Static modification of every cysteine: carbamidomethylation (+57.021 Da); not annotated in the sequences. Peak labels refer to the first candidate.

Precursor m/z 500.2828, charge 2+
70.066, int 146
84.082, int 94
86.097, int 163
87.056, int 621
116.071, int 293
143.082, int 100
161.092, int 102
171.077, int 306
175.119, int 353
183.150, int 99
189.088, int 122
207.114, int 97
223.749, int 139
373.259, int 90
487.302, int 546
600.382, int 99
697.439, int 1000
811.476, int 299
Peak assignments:
y(1) +R	175.119
y(3) +VV	373.259
y(4) +N	487.302
y(5) +I	600.382
y(6) +P	697.439
y(7) +N	811.476
b(2) +ST	189.088
b(2)-H2O	171.077
a(2)	161.092
imm. P	70.066
imm. L/I	86.097
imm. N	87.056
Leading candidate: STNPINVVR, 99%
Monoisotopic mass: 998.5509 Da; Matched intensity: 82%; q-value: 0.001; Measured neutral mass: 998.551 Da; Peptide ends: one end was not made by the enzyme; Order not fixed by the main ion series: S1-T2

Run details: Proteins were digested with trypsin. Acquired with HCD fragmentation.